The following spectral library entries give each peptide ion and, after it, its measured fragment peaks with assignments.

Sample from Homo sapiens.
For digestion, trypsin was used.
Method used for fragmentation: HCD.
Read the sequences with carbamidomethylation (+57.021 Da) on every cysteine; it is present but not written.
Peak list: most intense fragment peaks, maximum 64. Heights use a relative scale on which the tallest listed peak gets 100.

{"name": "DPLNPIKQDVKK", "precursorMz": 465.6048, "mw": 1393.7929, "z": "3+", "moz": [110.071, 120.080, 129.102, 130.086, 145.097, 147.112, 148.118, 167.081, 173.092, 183.111, 183.149, 185.092, 200.139, 211.109, 211.143, 213.087, 221.128, 228.135, 228.173, 275.208, 308.160, 318.144, 325.186, 326.169, 339.236, 360.221, 373.232, 374.275, 379.222, 405.246, 421.589, 422.233, 427.262, 429.775, 434.587, 440.214, 469.295, 471.258, 473.308, 478.300, 489.301, 518.294, 526.317, 526.810, 527.305, 535.321, 537.262, 575.321, 582.324, 583.344, 591.863, 599.349, 600.339, 610.365, 617.361, 640.390, 681.392, 686.367, 696.375, 745.455, 757.430, 809.482, 858.535, 955.591], "y": [10, 13, 91, 23, 9, 35, 4, 7, 9, 5, 33, 66, 6, 5, 23, 33, 9, 13, 5, 16, 6, 7, 27, 15, 4, 7, 8, 19, 12, 6, 6, 6, 48, 6, 5, 14, 4, 7, 5, 100, 8, 7, 4, 20, 8, 61, 5, 5, 9, 5, 40, 9, 7, 12, 22, 14, 10, 5, 8, 35, 7, 8, 10, 27], "ion": ["", "", "y1-H2O", "y1-NH3", "", "y1", "", "", "", "", "int. PL-CO", "a2", "int. LN-CO", "", "int. PL", "b2", "", "int. LN", "", "y2", "b3-H2O", "", "int. PLN", "b3", "int. PIK", "", "y6++", "y3", "", "", "", "", "y11+++", "y7++", "", "b4", "y8-H2O++", "int. KQDV", "", "y8++", "y4", "", "y9-H2O++", "y9-NH3++", "", "y9++", "b5", "", "int. PIKQD", "y10-NH3++", "y10++", "y5-H2O", "y5-NH3", "", "y5", "y11++", "int. PIKQDV", "", "", "y6", "", "", "y7", "y8"]}
Match confidence: 99%

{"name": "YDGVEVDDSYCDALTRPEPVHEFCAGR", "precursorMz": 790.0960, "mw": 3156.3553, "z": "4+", "moz": [110.071, 129.102, 136.076, 157.098, 175.120, 183.113, 201.124, 203.067, 216.098, 229.119, 231.062, 233.092, 251.103, 272.124, 279.098, 286.140, 318.094, 326.134, 330.130, 336.119, 383.157, 389.183, 401.166, 407.193, 416.186, 435.188, 438.693, 528.197, 536.754, 610.276, 727.003, 727.852, 739.319, 772.405, 778.375, 832.364, 834.920, 870.435, 876.378, 927.950, 1007.966, 1008.467, 1072.497, 1089.496, 1124.506, 1133.012, 1182.530, 1190.526, 1240.035, 1248.041, 1297.574, 1298.078, 1354.610, 1362.598], "y": [10, 32, 100, 19, 13, 18, 43, 10, 9, 18, 12, 15, 28, 15, 43, 18, 16, 9, 8, 90, 9, 23, 20, 38, 18, 10, 25, 8, 13, 23, 9, 11, 19, 10, 17, 10, 18, 40, 9, 31, 53, 78, 16, 36, 8, 41, 10, 24, 11, 54, 12, 23, 8, 9], "ion": ["imm H", "int. GV-CO", "imm Y", "int. GV", "y1", "", "int. VE-CO", "int. DS", "", "int. VE", "int. DD", "", "a2", "int. DGV", "b2", "int. GVE", "int. DDS", "", "int. VDD", "b3", "", "", "int. DGVE", "a4", "", "b4", "y7++", "", "y9++", "y5", "", "y12++", "y6", "", "y13++", "y21+++", "y14++", "y15++", "y7", "y16++", "y17++", "y17++ iso1", "y9", "y18++", "y19-NH3++", "y19++", "", "y20++", "", "y21++", "y22++", "y22++ iso1", "", ""]}
Match confidence: 99%

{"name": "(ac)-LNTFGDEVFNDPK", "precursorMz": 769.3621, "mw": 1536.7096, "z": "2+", "moz": [110.072, 110.097, 114.398, 120.081, 128.107, 129.102, 130.065, 130.086, 133.043, 136.076, 137.107, 147.113, 155.118, 157.133, 159.092, 169.134, 173.056, 175.119, 183.113, 196.144, 197.128, 198.087, 207.113, 211.107, 213.087, 216.098, 219.149, 221.128, 224.139, 225.123, 226.156, 235.107, 242.150, 244.166, 245.076, 249.125, 252.134, 270.145, 290.149, 302.098, 313.187, 318.145, 320.125, 325.187, 344.143, 353.181, 371.191, 401.173, 413.184, 449.167, 454.247, 455.231, 457.615, 473.238, 548.239, 620.302, 719.368, 835.361, 847.415, 848.409, 924.365, 1020.451, 1031.474, 1167.502], "y": [9, 6, 16, 56, 60, 21, 16, 4, 4, 10, 3, 13, 4, 5, 10, 4, 5, 10, 21, 6, 9, 5, 5, 5, 4, 4, 3, 10, 9, 4, 13, 6, 12, 100, 5, 3, 22, 32, 4, 10, 5, 4, 5, 5, 4, 17, 5, 4, 3, 4, 4, 13, 17, 14, 3, 11, 10, 4, 3, 5, 4, 12, 15, 4], "ion": ["", "", "", "imm F", "a1", "y1-H2O", "", "y1-NH3", "", "", "", "y1", "", "", "", "", "int. GD", "", "", "", "", "int. NT-H2O", "", "", "int. DP", "int. NT", "", "int. TF-CO", "", "", "y2-H2O", "", "a2", "y2", "int. DE", "int. TF", "b2-H2O", "b2", "", "int. GDE", "", "", "int. FGD", "", "int. DEV", "b3-H2O", "b3", "", "", "int. FGDE", "", "y4-H2O", "", "y4", "", "y5", "y6", "", "", "y7", "", "y9", "", ""]}
Match confidence: 99%

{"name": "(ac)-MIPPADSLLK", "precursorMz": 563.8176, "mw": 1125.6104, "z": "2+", "moz": [126.056, 129.104, 130.088, 146.065, 147.115, 174.060, 183.151, 195.115, 211.146, 260.200, 266.153, 284.128, 287.146, 372.222, 381.181, 420.749, 456.251, 460.318, 466.236, 468.213, 484.245, 553.304, 575.345, 579.321, 581.297, 597.331, 646.379, 666.391, 676.365, 694.382, 712.391, 743.436, 822.482, 840.490, 841.334, 953.573], "y": [1, 5, 4, 1, 7, 3, 1, 1, 1, 3, 2, 5, 6, 16, 10, 100, 1, 5, 3, 4, 3, 3, 3, 1, 10, 4, 5, 5, 1, 11, 5, 46, 5, 74, 2, 1], "ion": ["", "y1-H2O", "y1-NH3", "a1", "y1", "b1", "int. IP-CO", "int. PP", "int. IP", "y2", "int. PPA", "int. PAD", "b2", "y7++", "int. PPAD", "y8++", "", "y4", "", "int. PPADS", "int. PADSL", "", "y5", "", "int. PPADSL", "int. PADSLL", "y6", "", "", "", "", "y7", "y8-H2O", "y8", "", "y9"]}
Match confidence: 99%

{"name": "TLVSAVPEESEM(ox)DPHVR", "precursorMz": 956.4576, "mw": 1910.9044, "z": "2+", "moz": [129.602, 130.488, 159.076, 175.119, 187.144, 215.139, 240.134, 247.712, 258.146, 275.706, 296.195, 297.525, 314.210, 323.171, 337.187, 341.181, 355.198, 366.207, 373.209, 383.229, 427.251, 436.256, 440.249, 444.280, 454.266, 472.277, 508.301, 535.323, 543.350, 553.334, 571.344, 623.330, 834.281, 954.484, 986.433, 1277.582, 1341.574, 1441.649], "y": [1, 1, 2, 4, 12, 14, 2, 2, 3, 3, 2, 2, 4, 3, 8, 5, 21, 2, 3, 3, 2, 38, 4, 3, 51, 49, 63, 5, 5, 36, 34, 4, 5, 3, 9, 13, 100, 4], "ion": ["", "", "int. SA", "y1", "a2", "b2", "int. VSA-H2O", "", "int. VSA", "", "b3-H2O", "", "b3", "", "", "", "int. SAVP", "", "", "b4-H2O", "", "", "", "a5", "b5-H2O", "b5", "y4", "", "a6", "b6-H2O", "b6", "y5", "", "", "y8", "y11-CH4SO", "y11", ""]}
Match confidence: 99%